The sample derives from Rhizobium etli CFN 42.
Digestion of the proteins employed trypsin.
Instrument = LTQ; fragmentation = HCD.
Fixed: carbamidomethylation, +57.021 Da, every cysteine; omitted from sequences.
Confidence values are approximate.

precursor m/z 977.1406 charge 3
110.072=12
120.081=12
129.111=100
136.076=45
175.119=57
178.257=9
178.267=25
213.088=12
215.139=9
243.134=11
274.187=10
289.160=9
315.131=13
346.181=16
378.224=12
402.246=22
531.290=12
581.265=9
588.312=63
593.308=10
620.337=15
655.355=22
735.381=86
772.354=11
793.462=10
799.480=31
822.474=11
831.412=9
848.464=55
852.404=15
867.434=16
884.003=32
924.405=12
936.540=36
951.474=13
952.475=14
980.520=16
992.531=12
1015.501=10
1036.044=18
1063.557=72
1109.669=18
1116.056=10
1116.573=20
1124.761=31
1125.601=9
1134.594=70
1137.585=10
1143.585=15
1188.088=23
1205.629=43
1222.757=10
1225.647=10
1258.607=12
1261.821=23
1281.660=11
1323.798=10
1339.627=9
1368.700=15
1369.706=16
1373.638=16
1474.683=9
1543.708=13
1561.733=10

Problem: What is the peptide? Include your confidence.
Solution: GEQALRPDIYDDTSYAASQLFGEQVR
Chance of being right: 0.99

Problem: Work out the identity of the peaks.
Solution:
175.119: y1
274.187: y2
402.246: y3
531.290: y4
588.312: y5
735.381: y6
848.464: y7
1063.557: y9
1134.594: y10
1205.629: y11
1368.700: y12
315.131: b3
655.355: b6
867.434: b8
980.520: b9
1143.585: b10
1258.607: b11
1373.638: b12
1474.683: b13
1116.573: y10-H2O
1543.708: b14-H2O
772.354: b14-H2O++
213.088: int PD
120.081: immonium F
136.076: immonium Y
1369.706: y12 iso1

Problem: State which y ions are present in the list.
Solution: y1, y2, y3, y4, y5, y6, y7, y9, y10, y11 and y12.

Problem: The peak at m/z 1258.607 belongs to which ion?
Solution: The ion observed at m/z 1258.607 is b11. It represents the first 11 residues (GEQALRPDIYD), charge 1+.

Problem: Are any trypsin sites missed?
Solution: No, none.